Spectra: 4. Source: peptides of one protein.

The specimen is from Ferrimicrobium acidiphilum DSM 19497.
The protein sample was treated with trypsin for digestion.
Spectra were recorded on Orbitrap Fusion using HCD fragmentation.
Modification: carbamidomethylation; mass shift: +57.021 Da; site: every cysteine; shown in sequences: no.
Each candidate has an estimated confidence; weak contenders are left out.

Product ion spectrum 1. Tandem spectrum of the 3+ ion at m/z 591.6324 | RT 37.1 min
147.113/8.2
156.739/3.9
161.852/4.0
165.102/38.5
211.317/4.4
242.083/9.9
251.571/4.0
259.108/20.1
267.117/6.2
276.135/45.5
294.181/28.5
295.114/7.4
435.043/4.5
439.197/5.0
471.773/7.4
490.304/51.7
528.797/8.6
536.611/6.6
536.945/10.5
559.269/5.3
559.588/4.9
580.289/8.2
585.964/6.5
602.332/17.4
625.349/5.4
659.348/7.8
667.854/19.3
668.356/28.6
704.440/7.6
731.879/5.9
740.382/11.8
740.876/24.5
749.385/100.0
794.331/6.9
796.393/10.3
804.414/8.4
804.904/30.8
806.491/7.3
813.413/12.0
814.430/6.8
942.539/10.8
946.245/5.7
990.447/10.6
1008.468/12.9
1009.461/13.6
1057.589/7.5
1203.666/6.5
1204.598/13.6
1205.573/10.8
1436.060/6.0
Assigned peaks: 147.113 [y1], 259.108 [b2-NH3], 267.117 [internal YM-CO], 276.135 [b2], 294.181 [y2], 295.114 [internal YM], 439.197 [b3], 471.773 [y8++], 490.304 [y4], 528.797 [y9++], 585.964 [prec-NH3+++], 602.332 [y10++], 667.854 [y11++], 668.356 [y11++ isotope], 704.440 [y6], 740.382 [y12-H2O++], 740.876 [y12-NH3++], 749.385 [y12++], 804.414 [y13-H2O++], 804.904 [y13-NH3++], 813.413 [y13++], 942.539 [y8], 1203.666 [y10]
Rank 1: FQYMFNHTTIPVFK 99%

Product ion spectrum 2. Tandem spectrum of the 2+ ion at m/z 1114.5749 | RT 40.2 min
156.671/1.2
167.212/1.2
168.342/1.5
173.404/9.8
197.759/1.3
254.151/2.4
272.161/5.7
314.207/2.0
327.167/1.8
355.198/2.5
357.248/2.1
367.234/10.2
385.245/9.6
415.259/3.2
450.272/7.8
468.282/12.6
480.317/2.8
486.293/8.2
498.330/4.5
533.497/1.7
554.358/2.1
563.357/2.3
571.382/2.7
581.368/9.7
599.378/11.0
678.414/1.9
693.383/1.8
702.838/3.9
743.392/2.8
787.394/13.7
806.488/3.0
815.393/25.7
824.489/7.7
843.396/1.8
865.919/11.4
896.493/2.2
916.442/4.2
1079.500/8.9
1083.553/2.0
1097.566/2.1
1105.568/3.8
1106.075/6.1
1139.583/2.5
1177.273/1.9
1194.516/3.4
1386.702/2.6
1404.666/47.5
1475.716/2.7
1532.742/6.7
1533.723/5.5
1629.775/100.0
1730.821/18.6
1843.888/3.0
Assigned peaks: 254.151 [b3-H2O], 272.161 [b3], 314.207 [internal ISL], 327.167 [internal TPGA], 357.248 [a4], 367.234 [b4-H2O], 385.245 [b4], 415.259 [internal SLLT], 480.317 [b5-H2O], 498.330 [b5], 571.382 [a6], 581.368 [b6-H2O], 599.378 [b6], 678.414 [b7-H2O], 702.838 [y12++], 787.394 [y7], 806.488 [b9-H2O], 815.393 [y15++], 824.489 [b9], 865.919 [y16++], 916.442 [y8], 1079.500 [y9], 1105.568 [prec-H2O++], 1106.075 [prec-NH3++], 1194.516 [y10], 1404.666 [y12], 1475.716 [y13], 1532.742 [y14], 1629.775 [y15], 1730.821 [y16], 1843.888 [y17]
Rank 1: AISLLTPGAPLDYEPQ(deam)SELGR 90%

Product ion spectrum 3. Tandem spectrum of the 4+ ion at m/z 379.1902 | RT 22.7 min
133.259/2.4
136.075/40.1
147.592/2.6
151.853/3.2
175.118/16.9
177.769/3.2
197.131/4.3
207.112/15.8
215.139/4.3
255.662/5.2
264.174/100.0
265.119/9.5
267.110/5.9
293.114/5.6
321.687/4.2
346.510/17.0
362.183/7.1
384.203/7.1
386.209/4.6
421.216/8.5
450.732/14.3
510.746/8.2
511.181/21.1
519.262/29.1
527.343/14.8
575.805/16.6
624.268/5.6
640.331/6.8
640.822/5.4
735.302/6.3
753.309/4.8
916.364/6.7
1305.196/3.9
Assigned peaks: 136.075 [immonium Y], 175.118 [y1], 197.131 [internal PV], 207.112 [a2], 255.662 [y4-NH3++], 264.174 [y4++], 265.119 [internal YE-CO], 267.110 [internal HE], 293.114 [internal YE], 321.687 [y5++], 346.510 [y8+++], 384.203 [y9+++], 386.209 [y6++], 450.732 [y7++], 510.746 [y8-NH3++], 511.181 [internal HEED], 519.262 [y8++], 527.343 [y4], 575.805 [y9++], 640.331 [y10++]
Rank 1: AYEIHEEDPVRR 99%

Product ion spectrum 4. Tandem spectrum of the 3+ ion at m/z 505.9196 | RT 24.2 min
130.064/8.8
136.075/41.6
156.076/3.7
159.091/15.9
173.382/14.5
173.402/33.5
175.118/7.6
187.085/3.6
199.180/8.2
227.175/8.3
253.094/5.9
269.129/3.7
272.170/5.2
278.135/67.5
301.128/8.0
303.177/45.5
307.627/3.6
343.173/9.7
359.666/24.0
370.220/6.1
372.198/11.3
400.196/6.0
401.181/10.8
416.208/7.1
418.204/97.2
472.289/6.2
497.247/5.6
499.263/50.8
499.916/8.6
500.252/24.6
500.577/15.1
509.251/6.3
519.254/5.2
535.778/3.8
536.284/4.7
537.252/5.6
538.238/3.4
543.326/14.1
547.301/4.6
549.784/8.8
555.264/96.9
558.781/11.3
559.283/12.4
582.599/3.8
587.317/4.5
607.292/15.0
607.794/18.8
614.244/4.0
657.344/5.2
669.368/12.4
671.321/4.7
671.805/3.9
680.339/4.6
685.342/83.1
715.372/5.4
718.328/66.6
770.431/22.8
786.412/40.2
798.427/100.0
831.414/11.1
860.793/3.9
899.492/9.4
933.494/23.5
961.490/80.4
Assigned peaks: 136.075 [immonium Y], 159.091 [immonium W], 175.118 [y1], 253.094 [internal HN(deam)], 278.135 [y5++], 301.128 [internal YH], 303.177 [y3], 343.173 [b5++], 359.666 [y6++], 370.220 [b3], 400.196 [y4-H2O], 401.181 [y4-NH3], 416.208 [y7++], 418.204 [y4], 499.263 [b4], 499.916 [prec-H2O+++], 509.251 [y8++], 538.238 [y5-NH3], 549.784 [b8++], 555.264 [y5], 607.292 [b9++], 607.794 [b9++ isotope], 657.344 [a5], 671.321 [b11++], 671.805 [y11-NH3++], 685.342 [b5], 718.328 [y6], 770.431 [a6], 798.427 [b6], 831.414 [y7], 933.494 [a7], 961.490 [b7]
Rank 1: RNVEWLYHN(deam)GAR 99%

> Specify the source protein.
p-aminobenzoate N-oxygenase AurF (FEAC_14740, A0A0D8FUP8).

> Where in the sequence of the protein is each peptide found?
AYEIHEEDPVRR (95-106), AISLLTPGAPLDYEPQSELGR (125-145), RNVEWLYHNGAR (149-160), FQYMFNHTTIPVFK (192-205).

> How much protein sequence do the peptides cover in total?
The peptides include 59 of the 341 residues of the protein (17%).